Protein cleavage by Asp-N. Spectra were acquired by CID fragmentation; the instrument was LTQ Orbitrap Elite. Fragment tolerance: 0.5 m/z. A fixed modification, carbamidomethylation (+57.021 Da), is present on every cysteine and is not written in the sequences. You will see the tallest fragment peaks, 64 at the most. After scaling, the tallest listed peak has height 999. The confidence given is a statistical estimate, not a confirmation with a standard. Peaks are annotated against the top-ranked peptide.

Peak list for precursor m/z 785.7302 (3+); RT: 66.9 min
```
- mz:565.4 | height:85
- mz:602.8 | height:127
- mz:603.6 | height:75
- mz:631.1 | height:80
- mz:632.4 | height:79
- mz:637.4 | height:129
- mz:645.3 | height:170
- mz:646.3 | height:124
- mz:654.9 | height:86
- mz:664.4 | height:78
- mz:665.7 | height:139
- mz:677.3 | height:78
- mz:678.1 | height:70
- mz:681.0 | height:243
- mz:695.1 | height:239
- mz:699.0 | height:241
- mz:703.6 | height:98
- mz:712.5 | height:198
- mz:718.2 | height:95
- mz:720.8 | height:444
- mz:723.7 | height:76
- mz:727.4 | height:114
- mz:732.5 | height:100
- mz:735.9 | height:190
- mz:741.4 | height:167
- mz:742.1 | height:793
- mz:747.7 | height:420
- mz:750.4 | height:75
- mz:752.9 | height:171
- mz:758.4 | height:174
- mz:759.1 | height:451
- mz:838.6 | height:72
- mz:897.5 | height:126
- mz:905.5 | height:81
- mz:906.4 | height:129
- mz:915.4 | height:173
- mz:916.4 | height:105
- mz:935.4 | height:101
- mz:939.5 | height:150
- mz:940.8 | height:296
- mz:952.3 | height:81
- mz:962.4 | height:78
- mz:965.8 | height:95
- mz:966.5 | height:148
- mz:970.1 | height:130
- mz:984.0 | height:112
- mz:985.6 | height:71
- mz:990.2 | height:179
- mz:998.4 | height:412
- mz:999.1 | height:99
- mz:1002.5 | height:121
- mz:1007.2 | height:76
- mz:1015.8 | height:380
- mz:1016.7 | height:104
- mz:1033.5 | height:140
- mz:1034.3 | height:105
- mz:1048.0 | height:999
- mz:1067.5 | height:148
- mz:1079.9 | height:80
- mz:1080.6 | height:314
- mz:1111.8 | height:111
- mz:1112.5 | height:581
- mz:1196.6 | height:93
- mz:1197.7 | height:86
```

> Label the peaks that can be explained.
mz,ion
935.4,y8
1196.6,y11
720.8,y13^2
970.1,y17^2
747.7,y20^3
915.4,b8
637.4,b12^2
838.6,b15^2
998.4,b18^2
1048.0,b19^2
1112.5,b20^2
742.1,b20^3
916.4,b8 isotope
1197.7,y11 isotope

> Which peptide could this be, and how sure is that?
DATEKRITPM(ox)GGFVRYGVVEN (99%)

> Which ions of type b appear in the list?
b8, b12, b15, b18, b19 and b20.